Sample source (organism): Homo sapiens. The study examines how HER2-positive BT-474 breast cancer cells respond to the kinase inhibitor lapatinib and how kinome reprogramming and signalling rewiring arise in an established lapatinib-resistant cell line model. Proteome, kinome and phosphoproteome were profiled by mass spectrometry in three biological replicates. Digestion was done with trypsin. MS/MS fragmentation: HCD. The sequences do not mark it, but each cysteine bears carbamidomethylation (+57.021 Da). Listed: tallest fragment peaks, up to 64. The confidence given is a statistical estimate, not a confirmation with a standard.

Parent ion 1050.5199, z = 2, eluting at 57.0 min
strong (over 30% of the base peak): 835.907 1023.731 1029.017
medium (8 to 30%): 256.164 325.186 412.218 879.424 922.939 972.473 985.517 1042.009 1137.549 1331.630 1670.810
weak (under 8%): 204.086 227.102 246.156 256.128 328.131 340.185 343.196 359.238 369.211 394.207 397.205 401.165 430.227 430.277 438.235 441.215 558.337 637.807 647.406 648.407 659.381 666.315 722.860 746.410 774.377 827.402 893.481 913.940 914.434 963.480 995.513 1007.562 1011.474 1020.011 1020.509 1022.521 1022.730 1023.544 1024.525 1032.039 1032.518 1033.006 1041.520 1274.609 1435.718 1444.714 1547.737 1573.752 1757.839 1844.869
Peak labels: 246.156 = y(2) +AR | 359.238 = y(3) +L | 430.277 = y(4) +A | 558.337 = y(5) +Q | 659.381 = y(6) +T | 746.410 = y(7) +S | 893.481 = y(8) +F | 1022.521 = y(9) +E | 1137.549 = y(10) +D | 1274.609 = y(11) +H | 637.807 = y(11)^2 | 1331.630 = y(12) +G | 666.315 = y(12)^2 | 1444.714 = y(13) +L | 722.860 = y(13)^2 | 1573.752 = y(14) +E | 1670.810 = y(15) +P | 835.907 = y(15)^2 | 1757.839 = y(16) +S | 879.424 = y(16)^2 | 1844.869 = y(17) +S | 922.939 = y(17)^2 | 972.473 = y(18)^2 +V | 256.164 = b(2) +[+43.0058]-LV | 343.196 = b(3) +S | 430.227 = b(4) +S | 963.480 = b(9) | 913.940 = y(17)-18^2 | 914.434 = y(17)-17^2 | 325.186 = b(3)-18 | 412.218 = b(4)-18 | 1041.520 = precursor-18^2 | 1042.009 = precursor-17^2 | 227.102 = int(PE) | 340.185 = int(PEL) | 397.205 = int(PELG) | 401.165 = int(SSPE)
ID: [+43.0058]-LVSSPELGHDEFSTQALAR (0.99)
Molecular formula: C90H142N26O32; Theoretical neutral mass: 2099.0283 Da; Precursor mass error: -1.5 ppm; Explained intensity: 56%; From protein: Spectrin beta chain, non-erythrocytic 2 (SPTBN2, O15020); Protein positions: 769-787; Residues the ladder does not order: A18-R19